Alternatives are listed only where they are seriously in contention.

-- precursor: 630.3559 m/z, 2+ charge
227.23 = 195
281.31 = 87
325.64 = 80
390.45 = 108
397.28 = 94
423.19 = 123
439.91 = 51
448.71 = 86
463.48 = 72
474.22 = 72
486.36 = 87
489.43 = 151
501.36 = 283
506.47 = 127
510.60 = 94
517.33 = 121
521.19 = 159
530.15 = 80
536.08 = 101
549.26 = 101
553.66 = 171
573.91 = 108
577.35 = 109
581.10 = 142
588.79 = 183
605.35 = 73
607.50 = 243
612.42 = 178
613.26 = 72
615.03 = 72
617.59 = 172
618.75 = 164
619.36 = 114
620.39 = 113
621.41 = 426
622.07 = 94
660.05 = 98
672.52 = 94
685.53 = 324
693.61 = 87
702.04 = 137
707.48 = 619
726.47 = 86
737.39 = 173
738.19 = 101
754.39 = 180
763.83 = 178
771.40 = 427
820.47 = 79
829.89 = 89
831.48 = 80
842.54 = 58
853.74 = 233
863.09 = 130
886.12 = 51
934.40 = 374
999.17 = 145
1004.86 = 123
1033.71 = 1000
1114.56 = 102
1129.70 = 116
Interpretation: ILVNLSMVENK, 99%
Modified residues: none
Molecular formula: C55H98N14O17S
Theoretical neutral mass: 1258.6955 Da
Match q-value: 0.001
Taxon: Homo sapiens
Observed mass: 1258.697 Da
Identified fragments: 1033.71 y9, 707.48 y6, 771.40 b7, 621.41 precursor-H2O++, 934.40 y8, 227.23 b2, 553.66 b5, 489.43 y4, 517.33 y9++, 1129.70 y10-NH3, 573.91 y10++, 390.45 y3, 820.47 y7, 842.54 a8

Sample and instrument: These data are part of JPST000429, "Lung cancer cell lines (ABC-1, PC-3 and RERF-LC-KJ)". Sampled organism(s): Homo sapiens. Conditions of this sample: strain: PC-3; material: cells; health: lung adenocarcinoma. Peptides were produced with trypsin as the protease. Data were collected with CID fragmentation on LTQ Orbitrap. The fragment scans are low resolution (about ±0.5 m/z).